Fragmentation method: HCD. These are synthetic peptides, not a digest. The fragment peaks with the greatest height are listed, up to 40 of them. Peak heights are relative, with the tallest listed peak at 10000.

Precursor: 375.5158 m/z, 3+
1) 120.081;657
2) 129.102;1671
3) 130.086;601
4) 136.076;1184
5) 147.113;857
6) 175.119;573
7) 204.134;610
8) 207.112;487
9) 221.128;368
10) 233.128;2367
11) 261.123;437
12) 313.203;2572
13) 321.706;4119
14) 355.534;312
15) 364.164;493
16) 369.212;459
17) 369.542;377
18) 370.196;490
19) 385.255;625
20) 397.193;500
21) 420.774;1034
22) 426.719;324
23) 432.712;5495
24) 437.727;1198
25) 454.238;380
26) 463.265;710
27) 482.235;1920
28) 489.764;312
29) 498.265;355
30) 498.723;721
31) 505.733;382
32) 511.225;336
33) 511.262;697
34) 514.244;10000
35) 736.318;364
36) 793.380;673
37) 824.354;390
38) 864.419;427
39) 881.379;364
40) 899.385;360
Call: PYAC(+57.02)RIC(+57.02)GK - 0.99
PTMs: carbamidomethylation on C4 and carbamidomethylation on C7 | Elemental formula: C47H77N15O13S2 | Error: -1.0 ppm | Matched intensity: 56% | Stretches of unproven order: C4-I6
Fragment ions:
514.244  y8²⁺
432.712  y7²⁺
233.128  a2
129.102  y1-H2O
136.076  imm(Y)
147.113  y1
793.380  y6
204.134  y2
130.086  y1-NH3
397.193  y6²⁺
364.164  y3
261.123  b2
864.419  y7
505.733  y8-NH3²⁺